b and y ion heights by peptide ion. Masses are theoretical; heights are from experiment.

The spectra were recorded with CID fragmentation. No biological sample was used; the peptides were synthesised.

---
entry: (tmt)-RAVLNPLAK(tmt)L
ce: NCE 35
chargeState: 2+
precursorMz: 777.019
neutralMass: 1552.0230
data:
  386.2713: 120  # b1
  440.7820: 50  # b6++
  457.3084: 30  # b2
  489.3598: 260  # y2
  497.3240: 20  # b7++
  499.3340: 10  # y7++
  532.8425: 10  # b8++
  548.8682: 10  # y8++
  556.3768: 70  # b3
  560.3969: 210  # y3
  669.4609: 120  # b4
  673.4810: 40  # y4
  711.4715: 999  # b9++
  770.5338: 340  # y5
  783.5038: 190  # b5
  880.5566: 20  # b6
  884.5767: 180  # y6
  993.6407: 150  # b7
  997.6607: 120  # y7
  1064.6777: 220  # b8
  1096.7291: 110  # y8
  1167.7662: 300  # y9

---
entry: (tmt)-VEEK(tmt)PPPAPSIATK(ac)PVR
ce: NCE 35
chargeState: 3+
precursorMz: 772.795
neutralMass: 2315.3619
data:
  274.1874: 20  # y2
  329.2386: 70  # b1
  371.2401: 60  # y3
  458.2812: 260  # b2
  472.7945: 529  # b4++
  505.8033: 100  # y9++
  521.3209: 360  # b5++
  541.3456: 70  # y4
  569.8472: 130  # b6++
  587.3238: 290  # b3
  589.8482: 60  # y11++
  618.3737: 120  # b7++
  638.3746: 400  # y12++
  642.3933: 110  # y5
  653.8922: 999  # b8++
  686.9010: 579  # y13++
  702.4186: 70  # b9++
  713.4304: 190  # y6
  745.9346: 180  # b10++
  802.4766: 140  # b11++
  826.5145: 60  # y7
  837.9952: 210  # b12++
  865.5300: 320  # y14++
  888.5190: 90  # b13++
  913.5466: 80  # y8
  930.0512: 150  # y15++
  944.5817: 569  # b4
  973.5718: 60  # b14++
  994.5725: 280  # y16++
  1010.5993: 899  # y9
  1041.6345: 50  # b5
  1071.6323: 210  # b16++
  1081.6365: 430  # y10
  1178.6892: 260  # y11
  1275.7419: 240  # y12
  1306.7771: 70  # b8
  1372.7947: 380  # y13

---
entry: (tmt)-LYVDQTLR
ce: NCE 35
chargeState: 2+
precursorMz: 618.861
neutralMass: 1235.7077
data:
  175.1190: 10  # y1
  288.2030: 20  # y2
  343.2543: 130  # b1
  389.2507: 10  # y3
  506.3176: 120  # b2
  517.3093: 949  # y4
  605.3860: 100  # b3
  632.3362: 40  # y5
  720.4130: 999  # b4
  731.4046: 60  # y6
  848.4716: 70  # b5
  894.4680: 210  # y7
  949.5192: 100  # b6
  1062.6033: 80  # b7

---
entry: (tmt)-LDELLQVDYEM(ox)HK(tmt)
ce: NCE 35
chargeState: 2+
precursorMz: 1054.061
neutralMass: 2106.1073
data:
  376.2757: 100  # y1
  458.2812: 500  # b2
  513.3347: 200  # y2
  587.3238: 300  # b3
  660.3701: 100  # y3
  700.4079: 400  # b4
  813.4919: 400  # b5
  941.5505: 500  # b6
  952.4760: 500  # y5
  1040.6189: 300  # b7
  1067.5029: 200  # y6
  1155.6459: 999  # b8
  1166.5713: 200  # y7
  1294.6299: 200  # y8
  1407.7140: 200  # y9
  1447.7518: 200  # b10
  1649.8406: 200  # y11

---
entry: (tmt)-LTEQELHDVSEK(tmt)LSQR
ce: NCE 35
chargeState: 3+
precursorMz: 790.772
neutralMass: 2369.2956
data:
  303.1775: 33  # y2
  343.2543: 266  # b1
  390.2096: 100  # y3
  430.7794: 333  # y5++
  444.3019: 133  # b2
  495.3007: 67  # y6++
  503.2936: 133  # y4
  538.8167: 133  # y7++
  540.7980: 133  # b7++
  573.3445: 333  # b3
  598.3115: 533  # b8++
  645.8644: 233  # y9++
  647.8456: 200  # b9++
  691.3617: 67  # b10++
  701.4031: 300  # b4
  714.3939: 400  # y10++
  755.8830: 133  # b11++
  770.9359: 666  # y11++
  830.4457: 833  # b5
  835.4572: 100  # y12++
  860.5515: 166  # y5
  899.4865: 300  # y13++
  934.5119: 266  # b12++
  943.5298: 633  # b6
  989.5941: 100  # y6
  991.0540: 133  # b13++
  1014.5316: 999  # y15++
  1034.5699: 166  # b14++
  1076.6261: 366  # y7
  1080.5887: 166  # b7
  1098.5992: 966  # b15++
  1175.6946: 266  # y8
  1195.6156: 899  # b8
  1290.7214: 200  # y9
  1294.6841: 67  # b9
  1427.7804: 100  # y10
  1510.7587: 100  # b11